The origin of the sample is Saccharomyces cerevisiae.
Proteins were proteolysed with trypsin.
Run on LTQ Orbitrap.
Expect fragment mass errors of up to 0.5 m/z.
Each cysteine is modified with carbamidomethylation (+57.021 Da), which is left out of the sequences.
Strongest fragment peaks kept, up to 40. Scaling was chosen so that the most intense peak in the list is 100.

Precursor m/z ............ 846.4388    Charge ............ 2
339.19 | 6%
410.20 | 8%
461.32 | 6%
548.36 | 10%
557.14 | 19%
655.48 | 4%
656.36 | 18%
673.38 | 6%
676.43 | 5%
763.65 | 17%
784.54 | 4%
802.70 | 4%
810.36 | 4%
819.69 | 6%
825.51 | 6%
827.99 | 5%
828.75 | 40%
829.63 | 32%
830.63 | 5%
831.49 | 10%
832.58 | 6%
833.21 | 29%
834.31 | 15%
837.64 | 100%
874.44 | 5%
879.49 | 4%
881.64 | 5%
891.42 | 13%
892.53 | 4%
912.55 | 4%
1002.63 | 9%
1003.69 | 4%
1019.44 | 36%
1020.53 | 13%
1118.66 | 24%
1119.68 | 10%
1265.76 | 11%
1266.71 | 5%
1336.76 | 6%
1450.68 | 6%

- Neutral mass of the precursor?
  That works out to 1690.863 Da: (m/z − 1.00728) × 2.

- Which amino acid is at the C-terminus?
  K (lysine).

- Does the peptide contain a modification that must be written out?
  No reportable modification.

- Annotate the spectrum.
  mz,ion
461.32,y4
548.36,y5
676.43,y6
891.42,y8
1019.44,y9
1118.66,y10
1265.76,y11
1336.76,y12
1450.68,y13
673.38,b6
874.44,y8-NH3
1002.63,y9-NH3
339.19,b3-NH3
410.20,b4-NH3
655.48,b6-H2O
656.36,b6-NH3
784.54,b7-NH3
912.55,b8-NH3
837.64,precursor-H2O^2+
892.53,y8 13C
1003.69,y9-NH3 13C
1020.53,y9 13C
1119.68,y10 13C
1266.71,y11 13C

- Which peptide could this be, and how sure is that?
  QLNAFVQQSQSSLNK
Probability: 99%
Next best: none found

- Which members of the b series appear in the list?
  b6.